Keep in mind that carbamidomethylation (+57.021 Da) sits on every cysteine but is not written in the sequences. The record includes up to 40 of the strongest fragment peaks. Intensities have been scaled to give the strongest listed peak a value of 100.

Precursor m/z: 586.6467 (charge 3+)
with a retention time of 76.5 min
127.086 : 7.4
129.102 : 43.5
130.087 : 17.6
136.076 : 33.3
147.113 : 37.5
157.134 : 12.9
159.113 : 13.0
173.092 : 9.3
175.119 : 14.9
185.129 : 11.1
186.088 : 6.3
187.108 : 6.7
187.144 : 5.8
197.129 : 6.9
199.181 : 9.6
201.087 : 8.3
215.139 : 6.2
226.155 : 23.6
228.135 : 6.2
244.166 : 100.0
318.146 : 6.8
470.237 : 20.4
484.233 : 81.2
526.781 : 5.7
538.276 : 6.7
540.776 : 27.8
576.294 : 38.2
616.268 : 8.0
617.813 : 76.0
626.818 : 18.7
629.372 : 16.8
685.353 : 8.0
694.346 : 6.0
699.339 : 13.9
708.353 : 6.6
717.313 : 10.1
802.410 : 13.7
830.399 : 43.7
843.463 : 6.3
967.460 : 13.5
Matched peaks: y1 +K at 147.113, y2 +P at 244.166, b5 at 616.268, b6 +T at 717.313, b7 +L at 830.399, b8 +H at 967.460, b8 2+ at 484.233, b9 2+ +I at 540.776, b10 2+ +A at 576.294, b11 2+ +T at 626.818, b12 2+ +Y at 708.353, y1-H2O at 129.102, y1-NH3 at 130.087, y2-H2O at 226.155, b11-H2O 2+ at 617.813, b12-H2O 2+ at 699.339, a7 at 802.410, IA-CO internal at 157.134, AT internal at 173.092, IA internal at 185.129, TL-CO internal at 187.144, VP internal at 197.129, TL internal at 215.139, imm(Y) at 136.076
Interpretation: SRENETLHIATYVPK
P(correct): 99%
Mass error: +4.2 ppm; Observed mass: 1756.918 Da; Residues the ladder does not order: S1-E5

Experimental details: Species in the dataset: Caenorhabditis elegans and Homo sapiens. The study examines how metazoan cells clear proteins made by stop codon readthrough into the 3′UTR, involving the BAG6 chaperone complex and the ribosome collision sensor GCN1. Proteomics covers affinity pull-downs (GFP-Trap interactome and mRNA pull-down of a YFP reporter) from C. elegans and samples from human HEK293 cells. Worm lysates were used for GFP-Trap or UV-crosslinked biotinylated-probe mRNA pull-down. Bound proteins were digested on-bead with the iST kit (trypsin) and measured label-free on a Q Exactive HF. Digestion of the proteins employed trypsin. For these measurements the instrument was Q Exactive HF and fragmentation was done by HCD.